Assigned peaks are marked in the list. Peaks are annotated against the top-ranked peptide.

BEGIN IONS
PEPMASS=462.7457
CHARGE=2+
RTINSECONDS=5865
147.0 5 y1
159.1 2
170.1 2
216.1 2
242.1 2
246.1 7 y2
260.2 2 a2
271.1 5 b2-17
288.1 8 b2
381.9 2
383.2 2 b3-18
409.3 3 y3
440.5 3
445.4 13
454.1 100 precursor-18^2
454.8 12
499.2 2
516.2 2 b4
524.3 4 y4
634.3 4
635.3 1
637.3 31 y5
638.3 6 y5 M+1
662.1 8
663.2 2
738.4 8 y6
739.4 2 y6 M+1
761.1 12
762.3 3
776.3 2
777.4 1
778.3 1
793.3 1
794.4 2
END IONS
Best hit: WTIDYVK (99%)
Modified residues: none
Elemental formula: C45H65N9O12
Theoretical neutral mass: 923.4753 Da
Explained intensity: 71%
Neutral mass: 923.477 Da

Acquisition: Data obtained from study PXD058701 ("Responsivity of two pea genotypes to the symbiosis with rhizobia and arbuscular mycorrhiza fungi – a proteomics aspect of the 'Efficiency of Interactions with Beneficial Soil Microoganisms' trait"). The sample derives from Lathyrus oleraceus. Sample conditions: strain: k-3358 (low responsive); material: root; treatment: Rhizobium leguminosarum bv. viciae RCAM 1026 + arbuscular mycorrhizal fungi; time: 4 weeks growth; medium: non-sterile soil. Enzyme: trypsin. MS/MS on LTQ Orbitrap, fragmentation by CID. Fragment tolerance: 0.5 m/z.